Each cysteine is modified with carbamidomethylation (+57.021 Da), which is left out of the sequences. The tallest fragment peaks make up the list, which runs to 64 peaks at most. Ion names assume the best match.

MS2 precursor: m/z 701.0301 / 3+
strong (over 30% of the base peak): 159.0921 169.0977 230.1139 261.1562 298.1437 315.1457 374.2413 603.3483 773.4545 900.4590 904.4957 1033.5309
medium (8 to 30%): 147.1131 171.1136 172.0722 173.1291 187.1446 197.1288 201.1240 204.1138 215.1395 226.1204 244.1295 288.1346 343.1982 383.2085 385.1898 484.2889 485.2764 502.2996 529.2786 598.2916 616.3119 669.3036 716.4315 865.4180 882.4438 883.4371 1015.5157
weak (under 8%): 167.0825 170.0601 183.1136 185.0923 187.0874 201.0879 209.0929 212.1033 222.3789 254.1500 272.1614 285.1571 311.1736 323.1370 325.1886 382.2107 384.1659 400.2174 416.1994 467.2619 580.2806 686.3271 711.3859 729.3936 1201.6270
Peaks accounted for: y1 (147.1131); y2 (261.1562); y3 (374.2413); y4 (502.2996); y5 (603.3483); y6 (716.4315); y7 (773.4545); y8 (904.4957); y9 (1033.5309); y11 (1201.6270); b2 (215.1395); b4 (529.2786); b5 (616.3119); b6 (729.3936); b8 (900.4590); y2-NH3 (244.1295); y4-H2O (484.2889); y4-NH3 (485.2764); b2-H2O (197.1288); b3-H2O (383.2085); b6-H2O (711.3859); b8-H2O (882.4438); b8-NH3 (883.4371); a2 (187.1446); internal-PA (169.0977); internal-IG (171.1136); internal-GN (172.0722); internal-SI-CO (173.1291); internal-SI-H2O (183.1136); internal-AE (201.0879); internal-SI (201.1240); internal-NP (212.1033); internal-TQ (230.1139); internal-GIT-H2O (254.1500); internal-GIT (272.1614); internal-IGN (285.1571); internal-TW (288.1346); internal-WQ (315.1457); internal-ITQ-H2O (325.1886); internal-ITQ (343.1982); internal-IGNP (382.2107); internal-GITQ (400.2174); imm. W (159.0921)
Best hit: LTWQSIGNPAEMGITQLNK (confidence 0.99)
Modified residues: none | Molecular formula: C92H149N25O29S | Theoretical neutral mass: 2100.0674 Da | Mass error: +0.5 ppm | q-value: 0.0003 | Order not shown by the fragments: L1-T2, W3-Q4, G7-N8, P9-A10

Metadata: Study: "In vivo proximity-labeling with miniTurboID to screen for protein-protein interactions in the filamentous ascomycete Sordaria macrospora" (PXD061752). Sample species: Sordaria macrospora. Sample details: material: mycelium, biotin affinity-enriched proteins; medium: Biomalt maize medium. Digestion of the proteins employed trypsin. Instrument = Q Exactive HF. Note that fragments of known charge are reported as if singly charged.